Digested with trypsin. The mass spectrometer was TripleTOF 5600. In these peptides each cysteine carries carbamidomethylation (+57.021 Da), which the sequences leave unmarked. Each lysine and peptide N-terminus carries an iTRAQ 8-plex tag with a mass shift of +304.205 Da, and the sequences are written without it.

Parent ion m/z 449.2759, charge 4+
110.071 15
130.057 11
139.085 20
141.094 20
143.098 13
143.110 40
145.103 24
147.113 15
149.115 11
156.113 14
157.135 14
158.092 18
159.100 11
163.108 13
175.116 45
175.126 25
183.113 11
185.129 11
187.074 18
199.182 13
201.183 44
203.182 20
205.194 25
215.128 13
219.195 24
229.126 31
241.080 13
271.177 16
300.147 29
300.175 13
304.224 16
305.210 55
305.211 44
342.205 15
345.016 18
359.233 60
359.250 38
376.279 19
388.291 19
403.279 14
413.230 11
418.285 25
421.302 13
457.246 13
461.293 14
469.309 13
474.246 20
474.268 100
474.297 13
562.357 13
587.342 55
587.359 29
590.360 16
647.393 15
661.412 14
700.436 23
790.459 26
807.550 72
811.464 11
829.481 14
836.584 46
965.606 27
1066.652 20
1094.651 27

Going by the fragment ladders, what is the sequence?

The precursor sits at m/z 449.2759 with charge 4+, so the neutral mass is 1793.074 Da.

y series, reading in from the C-terminus, initial value water plus a proton (19.018):
y1 175.116: +156.098 = R
y3 359.233: +184.117 = a gap that may be A + L/I (this step gives no order)
y4 474.268: +115.035 = D
y5 587.359: +113.091 = L/I
y6 700.436: +113.077 = L/I
y7 829.481: +129.045 = E
Gap between the last y ion and the whole peptide (MH+): 964.60 = an open gap

b-ion series, N-terminus onward, starting at 1.007 (a proton):
b2 836.584: +835.577 = a gap that may be K(+304.21) + V, after taking off the terminal +304.21 (this step gives no order)
b4 1094.651: +258.067 = tentatively E + E

Between the cleavages of b 836.584 and y 829.481, by the precursor mass: 129.02 = E

That gives (835.577 Da)EELLD(184.117 Da)R; these steps do not settle the rest. L stands for leucine or isoleucine, which have the same mass.

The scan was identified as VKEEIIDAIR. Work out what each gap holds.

Gap 835.577 -> [iTRAQ8plex]-VK[iTRAQ8plex] (835.574)
Gap 184.117 -> AI (184.121)
The whole peptide comes to 1793.087 Da, against 1793.074 measured.

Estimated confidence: secure, 99%
Peaks accounted for:
158.092  y1-NH3
175.116  y1
229.126  y4-NH3++
271.177  y2-NH3
305.211  cleaved tag
342.205  y6-NH3++
359.233  y3
376.279  a1
457.246  y4-NH3
474.268  y4
587.359  y5
700.436  y6
811.464  y7-H2O
829.481  y7
836.584  b2
965.606  b3
1094.651  b4